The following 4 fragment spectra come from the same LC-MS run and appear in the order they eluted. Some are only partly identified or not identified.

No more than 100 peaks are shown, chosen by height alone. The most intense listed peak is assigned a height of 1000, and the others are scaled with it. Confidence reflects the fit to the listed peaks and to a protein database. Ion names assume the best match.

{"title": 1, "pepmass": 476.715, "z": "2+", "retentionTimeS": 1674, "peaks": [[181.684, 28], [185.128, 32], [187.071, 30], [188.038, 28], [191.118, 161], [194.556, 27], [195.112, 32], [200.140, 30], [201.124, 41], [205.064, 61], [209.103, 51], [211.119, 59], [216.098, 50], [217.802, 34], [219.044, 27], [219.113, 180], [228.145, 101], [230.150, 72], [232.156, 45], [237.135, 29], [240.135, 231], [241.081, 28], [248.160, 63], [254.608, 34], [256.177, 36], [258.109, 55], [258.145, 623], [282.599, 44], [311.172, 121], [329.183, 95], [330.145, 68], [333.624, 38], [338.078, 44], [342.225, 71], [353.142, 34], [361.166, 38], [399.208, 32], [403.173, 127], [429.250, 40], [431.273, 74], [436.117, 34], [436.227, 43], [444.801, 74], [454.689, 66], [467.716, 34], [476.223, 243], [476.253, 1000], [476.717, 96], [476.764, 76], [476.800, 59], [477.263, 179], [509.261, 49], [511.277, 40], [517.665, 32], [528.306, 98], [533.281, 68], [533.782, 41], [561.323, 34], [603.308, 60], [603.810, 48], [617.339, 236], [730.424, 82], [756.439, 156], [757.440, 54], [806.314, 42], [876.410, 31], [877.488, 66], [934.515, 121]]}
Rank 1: unassigned

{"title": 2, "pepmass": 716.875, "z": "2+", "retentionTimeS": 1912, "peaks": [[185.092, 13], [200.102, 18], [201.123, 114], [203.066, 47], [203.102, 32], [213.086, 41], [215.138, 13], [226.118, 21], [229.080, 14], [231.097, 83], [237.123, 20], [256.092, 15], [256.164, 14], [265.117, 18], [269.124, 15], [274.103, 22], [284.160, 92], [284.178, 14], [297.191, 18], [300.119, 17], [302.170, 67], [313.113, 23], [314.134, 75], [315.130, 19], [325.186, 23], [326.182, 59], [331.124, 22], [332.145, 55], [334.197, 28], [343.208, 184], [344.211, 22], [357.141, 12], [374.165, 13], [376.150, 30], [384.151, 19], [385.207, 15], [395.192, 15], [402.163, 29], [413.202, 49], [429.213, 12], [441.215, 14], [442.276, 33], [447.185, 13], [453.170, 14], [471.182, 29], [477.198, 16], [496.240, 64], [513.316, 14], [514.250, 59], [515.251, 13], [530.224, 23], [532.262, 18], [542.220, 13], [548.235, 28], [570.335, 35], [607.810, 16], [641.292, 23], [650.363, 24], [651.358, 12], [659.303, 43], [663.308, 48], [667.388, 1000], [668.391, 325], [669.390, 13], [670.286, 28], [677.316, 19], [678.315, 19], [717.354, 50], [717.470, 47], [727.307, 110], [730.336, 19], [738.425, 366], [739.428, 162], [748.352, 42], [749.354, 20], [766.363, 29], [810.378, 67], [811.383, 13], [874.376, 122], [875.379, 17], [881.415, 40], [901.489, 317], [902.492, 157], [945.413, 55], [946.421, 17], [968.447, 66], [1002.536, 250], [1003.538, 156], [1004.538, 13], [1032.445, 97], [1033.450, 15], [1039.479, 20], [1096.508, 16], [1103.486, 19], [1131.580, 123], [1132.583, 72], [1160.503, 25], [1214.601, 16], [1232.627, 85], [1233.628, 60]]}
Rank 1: no confident match
Part of the spectrum fits: SDAGASAFGGGDM[Oxidation]FK/2 at m/z 717.30, with b2 203.066, b3 274.103, b4 331.124, b5 402.163, y3 441.215, y6 670.286, y7 727.307, y8 874.376, y9 945.413, y10 1032.445, y11 1103.486, y12 1160.503

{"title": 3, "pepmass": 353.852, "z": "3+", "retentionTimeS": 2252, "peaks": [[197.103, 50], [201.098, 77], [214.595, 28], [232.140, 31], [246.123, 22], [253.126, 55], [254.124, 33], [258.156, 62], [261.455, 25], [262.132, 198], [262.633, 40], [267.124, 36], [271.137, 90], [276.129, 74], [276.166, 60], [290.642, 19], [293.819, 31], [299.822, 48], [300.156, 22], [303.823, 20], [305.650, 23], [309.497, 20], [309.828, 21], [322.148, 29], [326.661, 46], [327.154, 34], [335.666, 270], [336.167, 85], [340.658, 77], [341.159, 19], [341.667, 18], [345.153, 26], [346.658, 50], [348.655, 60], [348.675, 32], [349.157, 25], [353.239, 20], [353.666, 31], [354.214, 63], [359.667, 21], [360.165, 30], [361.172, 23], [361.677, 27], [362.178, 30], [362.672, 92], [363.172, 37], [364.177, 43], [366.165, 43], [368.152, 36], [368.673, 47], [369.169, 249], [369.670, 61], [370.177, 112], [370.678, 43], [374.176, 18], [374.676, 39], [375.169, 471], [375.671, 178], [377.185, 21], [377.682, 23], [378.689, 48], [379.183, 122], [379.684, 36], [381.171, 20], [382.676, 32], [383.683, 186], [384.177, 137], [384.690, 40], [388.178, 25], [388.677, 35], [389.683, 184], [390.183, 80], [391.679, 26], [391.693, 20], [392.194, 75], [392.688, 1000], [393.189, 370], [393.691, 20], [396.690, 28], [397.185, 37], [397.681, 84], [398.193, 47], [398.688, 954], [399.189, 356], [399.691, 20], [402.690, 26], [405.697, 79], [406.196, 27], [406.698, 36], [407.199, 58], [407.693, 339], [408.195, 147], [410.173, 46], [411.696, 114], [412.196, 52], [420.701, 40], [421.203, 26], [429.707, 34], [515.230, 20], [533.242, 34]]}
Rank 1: unidentified

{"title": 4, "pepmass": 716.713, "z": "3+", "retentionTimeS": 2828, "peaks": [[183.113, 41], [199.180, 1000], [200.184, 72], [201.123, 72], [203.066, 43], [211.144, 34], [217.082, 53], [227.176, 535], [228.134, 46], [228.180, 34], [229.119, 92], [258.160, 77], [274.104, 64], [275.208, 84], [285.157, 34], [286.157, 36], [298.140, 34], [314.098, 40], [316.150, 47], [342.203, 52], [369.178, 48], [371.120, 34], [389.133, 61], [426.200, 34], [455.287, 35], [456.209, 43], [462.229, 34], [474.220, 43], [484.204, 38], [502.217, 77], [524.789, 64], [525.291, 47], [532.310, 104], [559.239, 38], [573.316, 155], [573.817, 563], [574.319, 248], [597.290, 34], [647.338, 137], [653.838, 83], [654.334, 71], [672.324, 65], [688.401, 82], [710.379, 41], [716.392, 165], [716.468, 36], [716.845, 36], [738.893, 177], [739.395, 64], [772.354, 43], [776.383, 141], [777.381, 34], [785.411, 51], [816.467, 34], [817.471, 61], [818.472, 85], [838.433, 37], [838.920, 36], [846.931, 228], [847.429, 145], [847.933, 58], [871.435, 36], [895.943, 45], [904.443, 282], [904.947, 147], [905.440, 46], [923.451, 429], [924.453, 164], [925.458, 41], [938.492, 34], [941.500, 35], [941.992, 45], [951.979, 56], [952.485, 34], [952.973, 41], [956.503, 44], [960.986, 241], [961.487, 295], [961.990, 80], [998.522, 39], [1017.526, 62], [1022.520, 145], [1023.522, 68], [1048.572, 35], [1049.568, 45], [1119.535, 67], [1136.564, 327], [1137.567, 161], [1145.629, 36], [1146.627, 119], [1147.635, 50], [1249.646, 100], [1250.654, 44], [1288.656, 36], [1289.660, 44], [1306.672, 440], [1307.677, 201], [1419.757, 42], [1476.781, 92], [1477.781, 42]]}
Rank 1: no confident match
Part of the spectrum fits: LLLDSEGLGLNVFEDQEKK/3 at m/z 716.38, with b2 227.176, y2 275.208, b4 455.287, y4 532.310, y5 647.338, y6 776.383, y7 923.451, y8 1022.520, y9 1136.564, y10 1249.646, y11 1306.672, y12 1419.757

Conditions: The sample under study is from Thermochaetoides thermophila. Conditions of this sample: material: purified mitochondrial complex I. Peptides were generated by digestion with trypsin. Setup: Orbitrap Fusion Lumos, HCD.